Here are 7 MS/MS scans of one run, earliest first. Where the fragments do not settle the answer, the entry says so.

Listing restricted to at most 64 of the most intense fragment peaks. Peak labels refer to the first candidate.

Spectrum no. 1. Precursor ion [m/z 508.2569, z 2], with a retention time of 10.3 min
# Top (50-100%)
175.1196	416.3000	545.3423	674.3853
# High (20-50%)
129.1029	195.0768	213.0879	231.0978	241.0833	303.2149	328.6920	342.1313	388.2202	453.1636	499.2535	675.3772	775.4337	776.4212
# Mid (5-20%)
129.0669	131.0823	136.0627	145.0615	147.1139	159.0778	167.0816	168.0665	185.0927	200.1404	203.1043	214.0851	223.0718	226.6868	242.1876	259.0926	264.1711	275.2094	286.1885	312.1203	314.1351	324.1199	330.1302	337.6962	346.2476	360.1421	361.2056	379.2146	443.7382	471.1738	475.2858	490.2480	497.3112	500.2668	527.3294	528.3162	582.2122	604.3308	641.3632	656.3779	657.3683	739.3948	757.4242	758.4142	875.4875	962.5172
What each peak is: y1+ at 175.1196, y2+ at 303.2149, y3+ at 416.3000, y4+ at 545.3423, y5+ at 674.3853, y5++ at 337.6962, y6+ at 775.4337, y6++ at 388.2202, y7++ at 443.7382, b2+ at 241.0833, b3+ at 342.1313, b4+ at 471.1738, y2-NH3+ at 286.1885, y4-H2O+ at 527.3294, y4-NH3+ at 528.3162, y4-H2O++ at 264.1711, y5-H2O+ at 656.3779, y5-H2O++ at 328.6920, y6-H2O+ at 757.4242, y6-NH3+ at 758.4142, y6-H2O++ at 379.2146, b2-H2O+ at 223.0718, b3-H2O+ at 324.1199, b4-H2O+ at 453.1636, b5-H2O+ at 582.2122, a2+ at 213.0879, a3+ at 314.1351, precursor-H2O++ at 499.2535, int(TE-CO) at 203.1043, int(TE) at 231.0978, int(LK) at 242.1876, int(EE) at 259.0926, int(TEE) at 360.1421
Peptide candidates:
1. EE[Dehydrated]TEELKR, 80%
2. E[Dehydrated]ETEELKR, 10%
Same sequence; the site is what is uncertain.

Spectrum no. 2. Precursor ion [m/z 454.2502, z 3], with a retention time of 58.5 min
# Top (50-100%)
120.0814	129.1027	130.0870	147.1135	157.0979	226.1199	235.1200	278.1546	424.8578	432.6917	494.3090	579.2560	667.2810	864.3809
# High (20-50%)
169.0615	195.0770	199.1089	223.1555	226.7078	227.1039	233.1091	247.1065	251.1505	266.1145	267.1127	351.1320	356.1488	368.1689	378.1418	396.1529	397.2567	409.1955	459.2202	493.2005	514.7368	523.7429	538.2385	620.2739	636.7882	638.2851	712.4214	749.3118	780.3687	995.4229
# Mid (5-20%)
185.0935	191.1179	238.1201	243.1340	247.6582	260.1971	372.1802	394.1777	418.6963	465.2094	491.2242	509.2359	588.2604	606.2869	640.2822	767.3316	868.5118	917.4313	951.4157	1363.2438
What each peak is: y1+ at 147.1135, y2+ at 260.1971, y3+ at 397.2567, y4+ at 494.3090, y4++ at 247.6582, y6+ at 712.4214, y8+ at 868.5118, b2+ at 169.0615, b3+ at 266.1145, b4+ at 394.1777, y1-H2O+ at 129.1027, y1-NH3+ at 130.0870, a3+ at 238.1201, Imm-F at 120.0814
Peptide candidates:
1. AN[Ammonia-loss]PQVGVAFPHIK, 70%

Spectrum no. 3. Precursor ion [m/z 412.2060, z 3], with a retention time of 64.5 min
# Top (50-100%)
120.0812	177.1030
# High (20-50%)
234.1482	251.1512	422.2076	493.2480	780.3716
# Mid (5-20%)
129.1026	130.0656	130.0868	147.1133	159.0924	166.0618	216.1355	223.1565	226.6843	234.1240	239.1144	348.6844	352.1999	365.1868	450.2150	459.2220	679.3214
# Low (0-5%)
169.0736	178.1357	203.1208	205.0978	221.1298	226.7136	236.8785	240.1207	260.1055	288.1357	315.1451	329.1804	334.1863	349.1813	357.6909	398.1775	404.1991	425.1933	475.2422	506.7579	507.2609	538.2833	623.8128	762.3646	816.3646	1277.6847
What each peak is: y1+ at 147.1133, y2+ at 234.1482, y3+ at 365.1868, y4+ at 422.2076, y5+ at 493.2480, y6+ at 679.3214, y7+ at 780.3716, y8++ at 459.2220, b2+ at 205.0978, y1-H2O+ at 129.1026, y1-NH3+ at 130.0868, y2-H2O+ at 216.1355, y4-H2O+ at 404.1991, y5-H2O+ at 475.2422, y7-H2O+ at 762.3646, y8-H2O++ at 450.2150, y9-H2O++ at 506.7579, b5-H2O+ at 538.2833, a2+ at 177.1030, int(LH-CO) at 223.1565, int(HT) at 239.1144, int(LH) at 251.1512, int(AGM) at 260.1055, int(TW) at 288.1357, int(WAG) at 315.1451, int(LHT-H2O) at 334.1863, int(LHT) at 352.1999, int(HTW) at 425.1933, Imm-F at 120.0812, Imm-W at 159.0924, int(HT) isotope at 240.1207, y9-H2O++ isotope at 507.2609
Peptide candidates:
1. GFLHTWAGMSK, 99%
Modifications: none
Formula: C57H83N15O14S
Mass error: -0.2 ppm

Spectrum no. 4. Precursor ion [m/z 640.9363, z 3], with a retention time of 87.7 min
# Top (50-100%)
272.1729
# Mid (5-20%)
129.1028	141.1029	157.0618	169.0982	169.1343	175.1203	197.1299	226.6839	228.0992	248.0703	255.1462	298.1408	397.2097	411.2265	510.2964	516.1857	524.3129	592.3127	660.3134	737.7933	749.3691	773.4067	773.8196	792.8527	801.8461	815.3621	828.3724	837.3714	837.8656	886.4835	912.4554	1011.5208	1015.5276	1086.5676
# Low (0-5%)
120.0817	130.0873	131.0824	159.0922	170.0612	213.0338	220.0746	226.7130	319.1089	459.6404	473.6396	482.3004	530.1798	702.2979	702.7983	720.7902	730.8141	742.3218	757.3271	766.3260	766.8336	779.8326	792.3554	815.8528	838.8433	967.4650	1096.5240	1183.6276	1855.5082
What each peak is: y7+ at 749.3691, y12++ at 702.2979, y13++ at 730.8141, y14++ at 766.3260, y15++ at 801.8461, y16++ at 837.3714, b2+ at 248.0703, b3+ at 319.1089, y1-H2O+ at 129.1028, y1-NH3+ at 130.0873, y14-H2O++ at 757.3271, y15-H2O++ at 792.8527, y16-H2O++ at 828.3724, a2+ at 220.0746, Imm-W at 159.0922, y12++ isotope at 702.7983, y14++ isotope at 766.8336, y16++ isotope at 837.8656
Peptide candidates:
1. SC[Carbamidomethyl]AAAGTEC[Carbamidomethyl]LISGWGNTK, carrying a potassium ion in place of a proton (+37.956 Da) at an undetermined site, 40%

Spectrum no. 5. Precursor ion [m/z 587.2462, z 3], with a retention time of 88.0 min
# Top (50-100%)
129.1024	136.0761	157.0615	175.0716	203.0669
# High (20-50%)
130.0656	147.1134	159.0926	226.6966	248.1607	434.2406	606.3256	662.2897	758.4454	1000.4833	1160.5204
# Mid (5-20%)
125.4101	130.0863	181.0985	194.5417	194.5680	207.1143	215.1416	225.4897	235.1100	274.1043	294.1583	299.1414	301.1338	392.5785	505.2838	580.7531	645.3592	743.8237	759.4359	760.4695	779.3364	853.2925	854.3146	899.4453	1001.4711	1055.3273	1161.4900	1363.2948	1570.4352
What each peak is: y1+ at 147.1134, y2+ at 248.1607, y3+ at 434.2406, y4+ at 505.2838, y5+ at 606.3256, y9+ at 1000.4833, y10+ at 1160.5204, y10++ at 580.7531, y11++ at 662.2897, y12++ at 743.8237, y13++ at 779.3364, b2+ at 203.0669, b3+ at 274.1043, b9+ at 1055.3273, y1-H2O+ at 129.1024, y1-NH3+ at 130.0863, a2+ at 175.0716, int(AY-CO) at 207.1143, int(AY) at 235.1100, Imm-Y at 136.0761, Imm-W at 159.0926
Peptide candidates:
1. SDAYYC[Carbamidomethyl]TGDVTAWTK, carrying a sodium ion in place of a proton (+21.982 Da) at an undetermined site, 90%

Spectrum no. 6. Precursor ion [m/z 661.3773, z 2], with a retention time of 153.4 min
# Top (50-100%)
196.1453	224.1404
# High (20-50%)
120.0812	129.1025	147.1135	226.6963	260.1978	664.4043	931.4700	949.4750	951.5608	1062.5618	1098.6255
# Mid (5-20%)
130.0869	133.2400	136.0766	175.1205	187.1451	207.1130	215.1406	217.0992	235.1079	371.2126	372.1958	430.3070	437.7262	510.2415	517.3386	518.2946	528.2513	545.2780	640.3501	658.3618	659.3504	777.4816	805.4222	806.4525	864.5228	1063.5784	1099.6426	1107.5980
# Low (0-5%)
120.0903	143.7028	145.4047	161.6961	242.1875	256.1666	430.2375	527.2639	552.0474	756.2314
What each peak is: no ion series assigned
Peptide candidates: none found

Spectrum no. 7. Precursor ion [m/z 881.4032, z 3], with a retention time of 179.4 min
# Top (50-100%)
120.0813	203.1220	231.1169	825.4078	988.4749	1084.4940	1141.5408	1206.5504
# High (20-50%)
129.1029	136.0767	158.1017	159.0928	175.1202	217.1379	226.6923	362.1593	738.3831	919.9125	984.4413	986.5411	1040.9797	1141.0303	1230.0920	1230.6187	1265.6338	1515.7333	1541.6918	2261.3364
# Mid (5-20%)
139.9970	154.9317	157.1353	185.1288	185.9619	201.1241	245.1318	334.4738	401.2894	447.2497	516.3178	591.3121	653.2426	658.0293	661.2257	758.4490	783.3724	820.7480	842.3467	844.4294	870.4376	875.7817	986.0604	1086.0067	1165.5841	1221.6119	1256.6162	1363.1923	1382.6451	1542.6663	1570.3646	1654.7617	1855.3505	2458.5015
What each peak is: y1+ at 175.1202, y5+ at 591.3121, y6+ at 738.3831, y7+ at 825.4078, y8+ at 988.4749, y10+ at 1230.6187, y13+ at 1515.7333, y16++ at 919.9125, y17++ at 984.4413, y18++ at 1040.9797, y19++ at 1084.4940, y20++ at 1141.0303, y21++ at 1206.5504, b2+ at 231.1169, b3+ at 362.1593, b15+ at 1654.7617, a2+ at 203.1220, int(IS) at 201.1241, int(MI-CO) at 217.1379, int(MI) at 245.1318, Imm-F at 120.0813, Imm-Y at 136.0767, y20++ isotope at 1141.5408
Peptide candidates:
1. MVMISLEGEDGLDEIYSFSESLR, carrying a sodium ion in place of a proton (+21.982 Da) at an undetermined site, 90%

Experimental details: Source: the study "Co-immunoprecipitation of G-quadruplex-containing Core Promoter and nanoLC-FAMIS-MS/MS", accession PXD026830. The analysed material came from Homo sapiens. Conditions of this sample: strain: HEK293T; material: nuclear extract; extract: pull-down with biotinylated G4-containing core promoter DNA; treatment: vehicle (DMSO). Proteins were digested with trypsin. Acquired on Orbitrap Exploris 480 with HCD.